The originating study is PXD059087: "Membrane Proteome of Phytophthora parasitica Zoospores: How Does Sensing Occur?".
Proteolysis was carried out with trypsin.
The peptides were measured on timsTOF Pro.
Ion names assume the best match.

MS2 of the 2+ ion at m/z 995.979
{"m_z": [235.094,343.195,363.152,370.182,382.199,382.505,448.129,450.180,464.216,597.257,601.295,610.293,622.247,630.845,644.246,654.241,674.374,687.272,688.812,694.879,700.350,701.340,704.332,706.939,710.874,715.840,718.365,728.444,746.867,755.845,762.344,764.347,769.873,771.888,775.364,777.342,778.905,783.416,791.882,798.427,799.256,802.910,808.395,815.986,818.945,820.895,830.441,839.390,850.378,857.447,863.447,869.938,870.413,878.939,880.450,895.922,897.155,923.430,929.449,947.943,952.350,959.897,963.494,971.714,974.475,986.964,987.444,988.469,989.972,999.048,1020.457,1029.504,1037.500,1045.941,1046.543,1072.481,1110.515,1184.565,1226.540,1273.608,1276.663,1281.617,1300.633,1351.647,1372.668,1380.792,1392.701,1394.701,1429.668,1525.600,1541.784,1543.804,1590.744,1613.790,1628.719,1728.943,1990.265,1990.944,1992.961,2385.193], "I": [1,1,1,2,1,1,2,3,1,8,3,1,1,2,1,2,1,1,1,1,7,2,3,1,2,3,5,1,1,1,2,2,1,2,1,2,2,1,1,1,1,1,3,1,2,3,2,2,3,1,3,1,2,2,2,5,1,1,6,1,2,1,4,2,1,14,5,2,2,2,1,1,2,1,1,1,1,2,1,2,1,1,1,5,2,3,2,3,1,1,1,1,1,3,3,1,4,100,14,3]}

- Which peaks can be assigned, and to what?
  - 235.094: y2 +TD
- 363.152: y4 +GA
- 450.180: y5 +S
- 597.257: y6 +F
- 963.494: y9 +RPI
- 1110.515: y10 +M[+15.9949]
- 1273.608: y11 +Y
- 1372.668: y12 +V
- 895.922: y16^2
- 718.365: b7
- 1184.565: b10 +YM[+15.9949]R
- 1281.617: b11 +P
- 1394.701: b12 +I
- 1541.784: b13 +F
- 878.939: b16^2 +SGA
- 929.449: b17^2 +T
- 700.350: b7-H2O
- 869.938: b16-H2O^2
- 870.413: b16-NH3^2
- 986.964: parent-H2O^2
- 1990.944: parent

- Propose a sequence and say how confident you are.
  TVTTDTVYM[+15.9949]RPIFSGATD, 99%

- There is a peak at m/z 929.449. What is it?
  m/z 929.449, ion b17^2, the first 17 residues (TVTTDTVYMRPIFSGAT), charge 2+.

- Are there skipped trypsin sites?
  Zero missed sites.